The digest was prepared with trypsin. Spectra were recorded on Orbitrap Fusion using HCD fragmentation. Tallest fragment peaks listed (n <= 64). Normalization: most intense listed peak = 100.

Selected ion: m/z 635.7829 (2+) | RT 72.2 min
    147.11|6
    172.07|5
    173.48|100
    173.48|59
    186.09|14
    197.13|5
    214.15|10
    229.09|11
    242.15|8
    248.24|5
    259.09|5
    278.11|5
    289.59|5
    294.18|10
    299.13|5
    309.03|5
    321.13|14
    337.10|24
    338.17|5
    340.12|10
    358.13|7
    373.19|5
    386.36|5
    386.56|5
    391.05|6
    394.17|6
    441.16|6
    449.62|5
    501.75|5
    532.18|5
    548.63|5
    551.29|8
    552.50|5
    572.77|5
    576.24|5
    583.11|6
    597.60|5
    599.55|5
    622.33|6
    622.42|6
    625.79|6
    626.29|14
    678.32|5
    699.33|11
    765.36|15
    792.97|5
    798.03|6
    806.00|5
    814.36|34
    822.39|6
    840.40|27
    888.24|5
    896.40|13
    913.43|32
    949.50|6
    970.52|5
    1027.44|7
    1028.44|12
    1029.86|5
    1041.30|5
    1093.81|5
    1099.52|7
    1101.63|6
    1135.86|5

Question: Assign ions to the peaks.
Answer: 147.11 (y1 +K), 294.18 (y2 +F), 699.33 (y5 +FEE), 814.36 (y6 +D), 913.43 (y7 +V), 358.13 (b4), 896.40 (y7-NH3), 340.12 (b4-H2O)

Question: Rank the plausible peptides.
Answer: GDGQVDFEEFK
Assignment confidence: very strong, 99%
Other contenders: none
Probable co-eluting peptide: QLMMSMAEATR (2+, m/z 634.79): 242.15 (b2), 373.19 (b3), 678.32 (y6), 765.36 (y7), 1027.44 (y9)